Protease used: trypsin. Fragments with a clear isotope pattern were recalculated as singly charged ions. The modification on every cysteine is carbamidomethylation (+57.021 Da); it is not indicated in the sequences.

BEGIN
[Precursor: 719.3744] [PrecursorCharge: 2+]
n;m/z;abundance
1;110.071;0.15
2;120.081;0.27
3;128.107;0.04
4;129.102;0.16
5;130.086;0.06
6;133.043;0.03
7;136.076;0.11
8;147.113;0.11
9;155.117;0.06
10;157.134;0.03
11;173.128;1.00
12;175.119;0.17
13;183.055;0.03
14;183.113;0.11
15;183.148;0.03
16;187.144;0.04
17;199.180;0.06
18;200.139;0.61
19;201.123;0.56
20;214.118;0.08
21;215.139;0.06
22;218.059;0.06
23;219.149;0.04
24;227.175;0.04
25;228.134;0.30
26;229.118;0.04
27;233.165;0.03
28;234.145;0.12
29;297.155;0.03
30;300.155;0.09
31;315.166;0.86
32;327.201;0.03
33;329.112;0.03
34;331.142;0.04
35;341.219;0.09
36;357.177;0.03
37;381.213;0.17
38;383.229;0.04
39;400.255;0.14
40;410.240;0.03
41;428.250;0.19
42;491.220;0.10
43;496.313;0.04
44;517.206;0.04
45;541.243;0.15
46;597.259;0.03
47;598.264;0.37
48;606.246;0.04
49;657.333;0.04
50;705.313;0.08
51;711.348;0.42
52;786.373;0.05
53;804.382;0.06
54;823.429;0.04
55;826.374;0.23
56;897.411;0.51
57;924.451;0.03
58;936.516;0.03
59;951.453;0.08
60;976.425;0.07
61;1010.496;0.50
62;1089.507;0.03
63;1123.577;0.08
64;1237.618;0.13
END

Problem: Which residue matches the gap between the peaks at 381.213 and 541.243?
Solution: The match is cysteine (C) with carbamidomethylation: gap 160.030, residue mass 160.031.

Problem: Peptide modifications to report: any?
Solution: Modifications to report: none.

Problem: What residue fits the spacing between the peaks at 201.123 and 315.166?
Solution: Peak-to-peak difference 114.043; matches asparagine (N), residue mass 114.043.

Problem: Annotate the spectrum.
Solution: 147.113 y1 +K, 234.145 y2 +S, 381.213 y3 +F, 541.243 y4 +C, 598.264 y5 +G, 711.348 y6 +I, 826.374 y7 +D, 897.411 y8 +A, 1010.496 y9 +I, 1123.577 y10 +I, 1237.618 y11 +N, 201.123 b2 +TV, 315.166 b3 +N, 428.250 b4 +I, 129.102 y1-H2O, 130.086 y1-NH3, 183.113 b2-H2O, 297.155 b3-H2O, 410.240 b4-H2O, 173.128 a2, 400.255 a4, 199.180 internal II-CO, 200.139 internal NI-CO, 214.118 internal VN, 218.059 internal GC, 227.175 internal II, 228.134 internal NI, 229.118 internal DI, 300.155 internal IAD, 327.201 internal VNI, 331.142 internal IGC, 341.219 internal NII, 357.177 internal ADIG, 120.081 immonium F, 133.043 immonium C(cam)

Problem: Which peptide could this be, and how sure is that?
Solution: TVNIIADIGCFSK
How sure: very high, 99%

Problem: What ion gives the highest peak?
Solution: m/z 173.128 = a2; the first 2 residues (TV), charge 1+, minus CO.

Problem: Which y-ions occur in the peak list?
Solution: y1, y2, y3, y4, y5, y6, y7, y8, y9, y10 and y11.

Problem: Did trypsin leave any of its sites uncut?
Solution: No, none.